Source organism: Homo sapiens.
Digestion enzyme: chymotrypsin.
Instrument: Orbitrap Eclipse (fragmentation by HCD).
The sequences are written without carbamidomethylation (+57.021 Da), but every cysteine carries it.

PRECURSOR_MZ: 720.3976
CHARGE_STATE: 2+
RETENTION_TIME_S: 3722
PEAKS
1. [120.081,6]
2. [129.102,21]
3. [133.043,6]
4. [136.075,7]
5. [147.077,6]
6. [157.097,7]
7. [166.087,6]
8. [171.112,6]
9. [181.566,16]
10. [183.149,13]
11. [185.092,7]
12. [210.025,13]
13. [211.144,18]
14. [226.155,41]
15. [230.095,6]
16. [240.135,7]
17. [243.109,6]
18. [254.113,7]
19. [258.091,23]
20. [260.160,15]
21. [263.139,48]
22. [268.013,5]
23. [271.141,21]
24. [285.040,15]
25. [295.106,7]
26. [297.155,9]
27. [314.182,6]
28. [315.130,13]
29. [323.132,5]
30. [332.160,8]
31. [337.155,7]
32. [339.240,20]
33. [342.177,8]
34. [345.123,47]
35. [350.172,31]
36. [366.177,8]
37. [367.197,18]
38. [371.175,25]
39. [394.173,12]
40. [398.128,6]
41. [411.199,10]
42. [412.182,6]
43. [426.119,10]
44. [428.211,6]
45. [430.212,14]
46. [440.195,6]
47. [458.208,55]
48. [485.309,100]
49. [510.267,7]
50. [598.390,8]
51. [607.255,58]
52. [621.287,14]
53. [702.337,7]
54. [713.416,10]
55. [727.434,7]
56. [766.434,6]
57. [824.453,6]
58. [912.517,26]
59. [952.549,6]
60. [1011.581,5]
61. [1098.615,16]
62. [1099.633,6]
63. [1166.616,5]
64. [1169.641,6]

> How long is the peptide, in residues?
14 amino acid residues.

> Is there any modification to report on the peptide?
No.

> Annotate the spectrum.
147.08 (y1), 260.16 (y2), 485.31 (y4), 598.39 (y5), 713.42 (y6), 912.52 (y8), 1011.58 (y9), 1098.62 (y10), 1169.64 (y11), 157.10 (b2), 271.14 (b3), 342.18 (b4), 824.45 (y7-NH3), 254.11 (b3-NH3), 411.20 (b5-H2O), 412.18 (b5-NH3), 510.27 (b6-H2O), 129.10 (a2), 314.18 (a4), 243.11 (int GNA), 315.13 (int AQD), 339.24 (int IPK), 428.21 (int AQDI)

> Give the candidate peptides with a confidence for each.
{"VGNASVAQDIPKLQ": "99%"}

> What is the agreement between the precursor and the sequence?
The theoretical m/z is 720.3963, which gives an error of +1.8 ppm.

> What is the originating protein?
Dual specificity protein phosphatase 3 (DUSP3, P51452), residues 39 to 52.

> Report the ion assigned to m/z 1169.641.
The peak at m/z 1169.641 belongs to y11, i.e. the last 11 residues (ASVAQDIPKLQ), charge 1+.

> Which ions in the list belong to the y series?
y1, y2, y4, y5, y6, y8, y9, y10 and y11.